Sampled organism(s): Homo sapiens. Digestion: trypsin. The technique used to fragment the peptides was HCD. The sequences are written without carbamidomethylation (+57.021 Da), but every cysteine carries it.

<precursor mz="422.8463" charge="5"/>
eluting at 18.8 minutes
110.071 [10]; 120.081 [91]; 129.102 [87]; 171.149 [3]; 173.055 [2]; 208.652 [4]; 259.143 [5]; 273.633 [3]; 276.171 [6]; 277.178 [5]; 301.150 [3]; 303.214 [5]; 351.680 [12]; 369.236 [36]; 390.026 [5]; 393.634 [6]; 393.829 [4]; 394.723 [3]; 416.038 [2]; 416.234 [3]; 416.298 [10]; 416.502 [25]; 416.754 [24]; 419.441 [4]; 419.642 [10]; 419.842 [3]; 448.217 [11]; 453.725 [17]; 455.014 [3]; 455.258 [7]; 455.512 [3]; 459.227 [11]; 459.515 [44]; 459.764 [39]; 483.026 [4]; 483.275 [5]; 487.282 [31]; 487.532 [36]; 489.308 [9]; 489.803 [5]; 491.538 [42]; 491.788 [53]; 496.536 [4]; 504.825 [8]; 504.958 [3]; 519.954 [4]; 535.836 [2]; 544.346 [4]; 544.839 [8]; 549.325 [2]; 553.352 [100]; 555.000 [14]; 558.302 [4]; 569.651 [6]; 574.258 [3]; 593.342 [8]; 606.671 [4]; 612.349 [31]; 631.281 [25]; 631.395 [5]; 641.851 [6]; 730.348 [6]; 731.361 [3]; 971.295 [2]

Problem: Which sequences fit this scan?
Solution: FKGDSRSAGVPSRVIHIRK
Match probability: 0.99

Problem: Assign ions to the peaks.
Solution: 303.214 y2 +RK, 416.298 y3 +I, 208.652 y3²⁺, 553.352 y4 +H, 277.178 y4²⁺, 504.825 y8²⁺, 369.236 y9³⁺ +P, 631.395 y11²⁺ +GV, 555.000 y15³⁺, 593.342 y16³⁺ +D, 612.349 y17³⁺ +G, 276.171 b2 +FK, 448.217 b4 +GD, 453.725 b9²⁺, 519.954 b15³⁺, 129.102 y1-H2O, 544.346 y9-H2O²⁺, 544.839 y9-NH3²⁺, 259.143 b2-NH3, 419.441 precursor-NH3⁵⁺, 173.055 int(GD), 301.150 int(KGD), 110.071 imm H, 120.081 imm F, 419.642 precursor-NH3⁵⁺ 13C, 419.842 precursor-NH3⁵⁺ 13C2

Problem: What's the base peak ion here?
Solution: That peak, m/z 553.352, is y4: the last 4 residues (HIRK), charge 1+.

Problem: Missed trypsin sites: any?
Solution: Yes: after K2, R6, R13 and R18 (4 in all).

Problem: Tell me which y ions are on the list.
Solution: y2, y3, y4, y8, y9, y11, y15, y16 and y17.